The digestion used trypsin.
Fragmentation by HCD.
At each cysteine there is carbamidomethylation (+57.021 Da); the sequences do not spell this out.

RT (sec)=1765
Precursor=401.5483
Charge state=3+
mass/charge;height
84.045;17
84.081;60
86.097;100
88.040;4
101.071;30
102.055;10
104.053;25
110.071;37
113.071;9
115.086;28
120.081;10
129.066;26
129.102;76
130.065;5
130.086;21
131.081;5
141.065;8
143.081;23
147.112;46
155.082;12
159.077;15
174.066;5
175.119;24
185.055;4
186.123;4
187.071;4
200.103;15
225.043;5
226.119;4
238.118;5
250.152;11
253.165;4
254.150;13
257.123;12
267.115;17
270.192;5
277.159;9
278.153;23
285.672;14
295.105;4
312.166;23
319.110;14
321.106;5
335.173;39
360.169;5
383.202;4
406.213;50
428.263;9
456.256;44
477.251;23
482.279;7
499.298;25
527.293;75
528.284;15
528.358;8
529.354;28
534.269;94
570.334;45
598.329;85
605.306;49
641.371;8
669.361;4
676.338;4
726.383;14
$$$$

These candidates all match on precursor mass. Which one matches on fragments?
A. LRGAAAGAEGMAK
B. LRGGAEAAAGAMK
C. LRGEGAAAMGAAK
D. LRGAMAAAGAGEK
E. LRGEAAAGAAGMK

E, namely LRGEAAAGAAGMK. Series b and y, matched ions: 3 for A, 6 for B, 5 for C, 2 for D and 14 for E.

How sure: confident
What each peak is: 147.11 y1, 278.15 y2, 335.17 y3, 406.21 y4, 477.25 y5, 534.27 y6, 605.31 y7, 676.34 y8, 270.19 b2, 456.26 b4, 527.29 b5, 598.33 b6, 669.36 b7, 726.38 b8, 129.10 y1-H2O, 130.09 y1-NH3, 253.17 b2-NH3, 428.26 a4, 499.30 a5, 570.33 a6, 641.37 a7, 101.07 internal AG-CO, 115.09 internal AA-CO, 129.07 internal AG, 143.08 internal AA, 159.08 internal GE-CO, 187.07 internal GE, 200.10 internal AAG, 257.12 internal GAAG, 84.05 E-H2O immonium, 84.08 K-NH3 immonium, 86.10 L/I immonium, 102.06 E immonium, 104.05 M immonium